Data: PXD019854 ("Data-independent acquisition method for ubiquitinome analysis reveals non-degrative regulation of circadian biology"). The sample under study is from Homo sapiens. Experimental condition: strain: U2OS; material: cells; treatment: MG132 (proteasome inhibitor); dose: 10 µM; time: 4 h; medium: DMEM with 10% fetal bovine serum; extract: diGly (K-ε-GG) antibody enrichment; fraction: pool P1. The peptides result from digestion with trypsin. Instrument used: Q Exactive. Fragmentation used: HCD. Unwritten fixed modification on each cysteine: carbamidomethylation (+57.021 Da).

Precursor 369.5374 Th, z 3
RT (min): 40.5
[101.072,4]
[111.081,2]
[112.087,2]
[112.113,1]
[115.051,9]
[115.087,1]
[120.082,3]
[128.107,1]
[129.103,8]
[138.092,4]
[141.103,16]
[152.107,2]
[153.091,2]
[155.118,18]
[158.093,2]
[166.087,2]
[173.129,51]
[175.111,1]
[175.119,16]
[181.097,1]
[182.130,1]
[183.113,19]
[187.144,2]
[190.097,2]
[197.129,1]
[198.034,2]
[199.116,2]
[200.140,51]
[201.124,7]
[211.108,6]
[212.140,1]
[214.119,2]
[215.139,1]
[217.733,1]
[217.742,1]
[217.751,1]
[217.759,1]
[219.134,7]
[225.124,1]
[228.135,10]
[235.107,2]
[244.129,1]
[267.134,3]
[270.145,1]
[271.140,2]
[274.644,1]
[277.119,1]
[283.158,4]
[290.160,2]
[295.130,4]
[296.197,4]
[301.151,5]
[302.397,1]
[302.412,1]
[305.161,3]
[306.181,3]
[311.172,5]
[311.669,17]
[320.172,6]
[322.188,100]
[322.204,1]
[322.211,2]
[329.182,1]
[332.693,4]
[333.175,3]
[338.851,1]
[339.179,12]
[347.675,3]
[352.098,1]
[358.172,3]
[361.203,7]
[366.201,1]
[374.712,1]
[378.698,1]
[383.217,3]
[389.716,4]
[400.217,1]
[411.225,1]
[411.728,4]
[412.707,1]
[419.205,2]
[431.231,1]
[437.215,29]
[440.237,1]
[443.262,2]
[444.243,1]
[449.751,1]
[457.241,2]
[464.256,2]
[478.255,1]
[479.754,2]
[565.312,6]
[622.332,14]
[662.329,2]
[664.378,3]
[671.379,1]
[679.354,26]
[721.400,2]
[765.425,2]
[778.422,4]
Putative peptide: NLTVK(gg)DFR
ID confidence: 0.99
Calculated monoisotopic mass: 1105.5880 Da
Precursor error: +2.1 ppm
Share of listed intensity explained: 60%
Backbone bonds with an ion: 6 of 7
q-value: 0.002
Organism: Homo sapiens
Measured neutral mass: 1105.590 Da
Order not fixed by the main ion series: N1-L2
Interpreted peaks:
112.087,imm. R-NH3
120.082,imm. F
158.093,y1-NH3
173.129,TV-CO internal
175.119,y1
183.113,TV-H2O internal
187.144,LT-CO internal
197.129,LT-H2O internal
200.140,a2
201.124,TV internal
211.108,b2-NH3
215.139,LT internal
228.135,b2
305.161,y2-NH3
311.172,b3-H2O
322.188,y2
329.182,b3
358.172,K(gg)D internal
389.716,y5 2+
411.225,b4-NH3
419.205,y3-H2O
431.231,y6-H2O 2+
437.215,y3
440.237,y6 2+
443.262,TVK(gg) internal
457.241,VK(gg)D internal
662.329,y4-NH3
679.354,y4
778.422,y5